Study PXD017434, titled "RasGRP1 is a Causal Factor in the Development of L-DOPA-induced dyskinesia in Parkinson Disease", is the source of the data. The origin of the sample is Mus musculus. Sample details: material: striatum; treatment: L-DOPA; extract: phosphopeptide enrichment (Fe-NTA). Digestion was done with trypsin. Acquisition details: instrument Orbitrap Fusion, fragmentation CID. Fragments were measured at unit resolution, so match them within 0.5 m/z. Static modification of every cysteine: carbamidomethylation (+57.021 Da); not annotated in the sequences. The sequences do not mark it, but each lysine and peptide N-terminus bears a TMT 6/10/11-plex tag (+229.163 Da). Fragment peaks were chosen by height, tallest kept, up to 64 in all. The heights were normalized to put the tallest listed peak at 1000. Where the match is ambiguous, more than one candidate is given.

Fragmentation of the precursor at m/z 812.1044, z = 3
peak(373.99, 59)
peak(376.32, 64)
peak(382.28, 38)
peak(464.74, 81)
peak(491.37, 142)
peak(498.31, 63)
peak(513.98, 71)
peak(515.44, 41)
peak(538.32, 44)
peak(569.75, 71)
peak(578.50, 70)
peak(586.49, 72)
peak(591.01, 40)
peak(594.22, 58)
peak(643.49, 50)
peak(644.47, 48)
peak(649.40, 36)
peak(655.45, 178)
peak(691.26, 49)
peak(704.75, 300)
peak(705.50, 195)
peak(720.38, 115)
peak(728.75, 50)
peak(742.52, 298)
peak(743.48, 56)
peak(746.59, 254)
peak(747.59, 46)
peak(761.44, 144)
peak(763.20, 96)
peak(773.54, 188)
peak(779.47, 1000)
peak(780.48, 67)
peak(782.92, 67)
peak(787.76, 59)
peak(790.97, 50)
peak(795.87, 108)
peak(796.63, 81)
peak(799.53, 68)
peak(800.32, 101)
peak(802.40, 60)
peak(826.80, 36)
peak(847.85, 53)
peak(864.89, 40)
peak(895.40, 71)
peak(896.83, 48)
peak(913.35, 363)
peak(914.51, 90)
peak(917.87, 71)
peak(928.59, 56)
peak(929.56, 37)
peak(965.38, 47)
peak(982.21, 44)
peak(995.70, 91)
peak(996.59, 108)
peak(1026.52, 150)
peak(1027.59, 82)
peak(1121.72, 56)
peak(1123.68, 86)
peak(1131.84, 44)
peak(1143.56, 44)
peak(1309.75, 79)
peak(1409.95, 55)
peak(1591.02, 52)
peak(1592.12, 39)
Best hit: LTAAGVGPVQGEVLS[+79.9663]PASDK
Confidence in the match: 99%
PTMs: phosphorylation on S15 | Calculated mass: 2433.2922 Da | Mass error: -0.3 ppm | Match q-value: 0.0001 | Species: Mus musculus
Annotated peaks: {"y1": 376.32, "y2": 491.37, "y3": 578.50, "y4": 649.40, "y5": 746.59, "y6": 913.35, "y7": 1026.52, "y7++": 513.98, "y11++": 720.38, "b3": 515.44, "b4": 586.49, "b5": 643.49, "b6": 742.52, "b7": 799.53, "b9": 995.70, "b10": 1123.68, "b11++": 591.01, "b12": 1309.75, "b12++": 655.45, "b13++": 704.75, "y6-H2O": 895.40, "y7-H3PO4": 928.59, "y7-H3PO4++": 464.74, "b15-H3PO4": 1591.02, "b15-H3PO4++": 795.87, "precursor-H3PO4+++": 779.47, "b6 isotope": 743.48, "y5 isotope": 747.59, "y6 isotope": 914.51, "y7-H3PO4 isotope": 929.56, "y7 isotope": 1027.59, "b15-H3PO4 isotope": 1592.12}